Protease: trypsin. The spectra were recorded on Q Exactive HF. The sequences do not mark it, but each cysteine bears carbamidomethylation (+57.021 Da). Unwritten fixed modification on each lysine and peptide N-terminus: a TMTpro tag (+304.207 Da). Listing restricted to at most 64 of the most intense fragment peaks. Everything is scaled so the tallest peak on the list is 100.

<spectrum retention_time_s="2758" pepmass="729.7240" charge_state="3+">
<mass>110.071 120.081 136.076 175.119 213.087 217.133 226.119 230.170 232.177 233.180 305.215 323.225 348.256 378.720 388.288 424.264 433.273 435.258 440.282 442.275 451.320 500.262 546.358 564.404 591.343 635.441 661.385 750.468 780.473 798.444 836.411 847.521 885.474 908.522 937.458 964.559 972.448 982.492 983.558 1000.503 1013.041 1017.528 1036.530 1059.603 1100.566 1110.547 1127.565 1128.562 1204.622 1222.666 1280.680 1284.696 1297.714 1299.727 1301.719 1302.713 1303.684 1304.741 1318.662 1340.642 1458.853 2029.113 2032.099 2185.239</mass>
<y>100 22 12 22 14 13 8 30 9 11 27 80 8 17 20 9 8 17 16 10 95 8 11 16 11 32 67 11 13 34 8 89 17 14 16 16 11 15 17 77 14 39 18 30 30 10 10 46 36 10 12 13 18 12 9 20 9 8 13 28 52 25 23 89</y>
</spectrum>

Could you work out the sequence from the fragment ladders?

The 3+ precursor at m/z 729.7240 corresponds to a neutral mass of 2186.150 Da.

y series from the C-terminal end, starting value H2O + H+ (19.018):
y1 451.320: +432.302 = K(+304.21)
y2 564.404: +113.084 = L/I
y3 635.441: +71.037 = A
y4 750.468: +115.027 = D
y5 847.521: +97.053 = P
y7 1059.603: +212.082 = a gap consistent with D + P
Subtract the last y ion from the whole peptide (MH+): 1127.55 = a stretch that the mass alone does not identify

Starting from a proton (1.007), the b series reads from the N-terminus:
b? 433.273: +432.266 = a gap consistent with Q, or A + G, after taking off the terminal +304.21
b? 546.358: +113.085 = L/I
b? 661.385: +115.027 = D
b? 798.444: +137.059 = H
b? 885.474: +87.030 = S
b? 1000.503: +115.029 = D
b? 1128.562: +128.059 = Q
b? 1340.642: +212.080 = a gap consistent with D + P

Combined: <gap 432.266>LDHSDQ<gap 212.080>PDALK. These steps give only the mass of each gap. Any L could be I.

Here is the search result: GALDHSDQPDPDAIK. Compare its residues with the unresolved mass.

(tmtpro)-GA accounts for the 432.266 gap (calc. 432.266).
PD accounts for the 212.080 gap (calc. 212.080).
Total: 2186.146 Da calculated, 2186.150 Da from the precursor.

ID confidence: 99%
Interpreted peaks:
y1 +K	451.320
y2 +I	564.404
y3 +A	635.441
y4 +D	750.468
y5 +P	847.521
y5(2+)	424.264
y7 +PD	1059.603
b2 +GA	433.273
b3 +L	546.358
b4 +D	661.385
b5 +H	798.444
b6 +S	885.474
b7 +D	1000.503
b8 +Q	1128.562
b10 +PD	1340.642
b7-H2O	982.492
b8-H2O	1110.547
a8	1100.566
int PD	213.087
int QP	226.119
Imm-H	110.071
tag ion	305.215